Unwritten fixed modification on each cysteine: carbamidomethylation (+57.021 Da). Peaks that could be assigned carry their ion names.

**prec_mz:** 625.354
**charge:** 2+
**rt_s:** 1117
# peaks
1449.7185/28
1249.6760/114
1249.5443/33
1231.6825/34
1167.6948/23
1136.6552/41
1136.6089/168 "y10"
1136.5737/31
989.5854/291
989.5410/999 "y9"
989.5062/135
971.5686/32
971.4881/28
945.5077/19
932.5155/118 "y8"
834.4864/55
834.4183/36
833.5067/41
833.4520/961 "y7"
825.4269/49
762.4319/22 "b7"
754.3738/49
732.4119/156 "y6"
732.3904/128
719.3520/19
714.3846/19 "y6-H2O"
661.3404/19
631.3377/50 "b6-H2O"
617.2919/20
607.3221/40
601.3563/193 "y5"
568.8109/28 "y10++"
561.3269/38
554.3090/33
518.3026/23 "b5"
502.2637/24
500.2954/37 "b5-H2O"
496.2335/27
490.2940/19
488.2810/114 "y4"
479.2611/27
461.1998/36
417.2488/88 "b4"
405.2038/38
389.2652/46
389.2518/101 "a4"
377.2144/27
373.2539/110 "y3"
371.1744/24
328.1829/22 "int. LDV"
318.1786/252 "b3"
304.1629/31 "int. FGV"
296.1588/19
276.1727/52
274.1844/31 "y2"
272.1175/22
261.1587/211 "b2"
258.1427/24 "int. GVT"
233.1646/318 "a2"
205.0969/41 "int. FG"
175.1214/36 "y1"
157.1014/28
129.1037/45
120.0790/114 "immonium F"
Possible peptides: {"LFGVTMLDVVR": 0.99}
PTMs: none; Molecular formula: C57H96N14O15S; Share of listed intensity explained: 71%; Cleavages seen: 10 of 10; Residues whose order the peaks leave open: none

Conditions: The digest was prepared with trypsin. Recorded on TripleTOF 5600.